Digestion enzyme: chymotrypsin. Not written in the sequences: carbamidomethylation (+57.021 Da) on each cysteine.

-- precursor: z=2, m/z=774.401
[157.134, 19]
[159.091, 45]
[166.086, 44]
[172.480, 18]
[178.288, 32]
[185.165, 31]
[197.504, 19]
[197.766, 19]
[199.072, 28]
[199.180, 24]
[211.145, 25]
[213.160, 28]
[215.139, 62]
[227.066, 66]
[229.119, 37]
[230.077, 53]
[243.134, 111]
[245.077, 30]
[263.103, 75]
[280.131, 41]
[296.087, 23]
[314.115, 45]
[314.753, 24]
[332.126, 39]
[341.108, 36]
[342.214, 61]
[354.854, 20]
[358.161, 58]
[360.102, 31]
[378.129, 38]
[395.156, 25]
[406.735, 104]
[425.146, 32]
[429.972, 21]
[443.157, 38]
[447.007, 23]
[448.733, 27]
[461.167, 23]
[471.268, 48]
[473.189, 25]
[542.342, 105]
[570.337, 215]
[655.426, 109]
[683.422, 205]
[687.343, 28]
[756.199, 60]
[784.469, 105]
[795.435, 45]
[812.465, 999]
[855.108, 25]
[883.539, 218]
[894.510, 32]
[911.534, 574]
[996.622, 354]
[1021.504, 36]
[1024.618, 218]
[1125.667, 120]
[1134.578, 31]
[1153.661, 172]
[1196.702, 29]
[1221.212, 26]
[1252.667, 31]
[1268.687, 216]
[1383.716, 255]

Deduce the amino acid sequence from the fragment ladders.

The precursor is at m/z 774.401, its charge is 2+, and its neutral mass is 1546.787 Da.

The y series goes from the C-terminus, and its starting value is water plus a proton (19.018):
y1 166.086: +147.068 = F
y2 280.131: +114.045 = N
y3 395.156: +115.025 = D
Last y ion to whole peptide (MH+): 1152.64 = an unread stretch

Reading from the N-terminal end, the b series starts at a proton (1.007):
b 471.268: +470.261 = an unread stretch
b 570.337: +99.069 = V
b 683.422: +113.085 = L/I
b 812.465: +129.043 = E
b 911.534: +99.069 = V
b 1024.618: +113.084 = L/I
b 1153.661: +129.043 = E
b 1268.687: +115.026 = D
Last b -> MH+ - H2O (whole peptide): 261.10 = a mass that would fit C(+57.02) + T, or F + N, or M(+15.99) + N

So far the sequence reads {470.261}VLEVLEDNF, with masses in place of the unread parts. L = Leu or Ile.

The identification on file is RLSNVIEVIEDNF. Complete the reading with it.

470.261 Da is RLSN, whose residues add up to 470.260.
Whole peptide: calculated 1546.799 Da, measured 1546.787.

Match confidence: 0.90
Peak identities: y1 (166.086), int VI-CO (185.165), int VI (213.160), int IE-CO (215.139), int ED-H2O (227.066), int EV (229.119), int DN (230.077), int IE (243.134), int ED (245.077), y2-NH3 (263.103), y2 (280.131), b6 2+ (342.214), int IED (358.161), y3-NH3 (378.129), y3 (395.156), b7 2+ (406.735), b4 (471.268), a5 (542.342), b5 (570.337), a6 (655.426), b6 (683.422), a7 (784.469), b7-NH3 (795.435), b7 (812.465), a8 (883.539), b8-NH3 (894.510), b8 (911.534), a9 (996.622), b9 (1024.618), a10 (1125.667), b10 (1153.661), b11 (1268.687)